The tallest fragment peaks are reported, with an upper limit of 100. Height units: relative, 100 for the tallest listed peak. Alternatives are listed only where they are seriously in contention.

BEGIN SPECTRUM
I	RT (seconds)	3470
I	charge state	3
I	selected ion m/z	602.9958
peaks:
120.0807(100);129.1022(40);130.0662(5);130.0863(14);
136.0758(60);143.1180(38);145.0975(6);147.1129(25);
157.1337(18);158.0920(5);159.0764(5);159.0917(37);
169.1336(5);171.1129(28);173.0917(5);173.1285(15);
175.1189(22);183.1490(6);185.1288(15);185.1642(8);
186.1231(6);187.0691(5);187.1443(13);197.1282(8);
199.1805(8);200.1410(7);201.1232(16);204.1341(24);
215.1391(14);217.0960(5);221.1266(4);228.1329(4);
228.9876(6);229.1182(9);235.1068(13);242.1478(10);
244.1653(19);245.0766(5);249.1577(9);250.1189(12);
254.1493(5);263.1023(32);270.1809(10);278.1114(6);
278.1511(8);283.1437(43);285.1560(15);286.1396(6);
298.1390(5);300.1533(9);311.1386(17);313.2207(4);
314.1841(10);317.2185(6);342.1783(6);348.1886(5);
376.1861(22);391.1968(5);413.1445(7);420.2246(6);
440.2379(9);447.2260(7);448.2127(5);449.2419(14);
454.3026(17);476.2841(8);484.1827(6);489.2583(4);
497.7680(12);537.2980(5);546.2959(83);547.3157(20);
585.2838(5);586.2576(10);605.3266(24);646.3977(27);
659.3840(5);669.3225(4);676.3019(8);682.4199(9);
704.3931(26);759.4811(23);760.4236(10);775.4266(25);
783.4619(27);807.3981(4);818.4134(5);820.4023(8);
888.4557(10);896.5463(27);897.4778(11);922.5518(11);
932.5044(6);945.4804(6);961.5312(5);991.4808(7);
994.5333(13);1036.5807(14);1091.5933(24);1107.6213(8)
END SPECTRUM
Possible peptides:
* FDLAIGVPPHTGADVIGK, confident
Molecular formula: C83H131N21O24; Calculated mass: 1805.9676 Da; Precursor error: -1.1 ppm; Bonds covered: 10 of 17; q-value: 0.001; Order not shown by the fragments: F1-D2, I5-V7, T11-V15
Fragment annotation: 120.0807 = F immonium, 129.1022 = y1-H2O, 130.0863 = y1-NH3, 147.1129 = y1, 186.1231 = y2-H2O, 204.1341 = y2, 235.1068 = a2, 242.1478 = internal AIG, 254.1493 = internal GVP, 263.1023 = b2, 270.1809 = internal IGV, 286.1396 = internal ADV, 300.1533 = internal DLA, 317.2185 = y3, 348.1886 = a3, 376.1861 = b3, 440.2379 = y9-H2O^2, 447.2260 = b4, 449.2419 = y9^2, 489.2583 = y10-NH3^2, 497.7680 = y10^2, 546.2959 = y11^2, 760.4236 = y8, 897.4778 = y9, 994.5333 = y10, 1091.5933 = y11
Likely interfering peptide: VANYLVGIVMK (2+, m/z 603.85): 171.1129 = b2, 278.1511 = y2, 285.1560 = b3, 646.3977 = y6, 759.4811 = y7, 1036.5807 = y9, 1107.6213 = y10

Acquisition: The sample: organism: Metallosphaera javensis and Candidatus Micrarchaeota ARM-1; material: whole cells; treatment: co-culture with symbiont ARM-1. Enzymatic digestion was performed using trypsin. Acquisition: HCD on Orbitrap Exploris 480.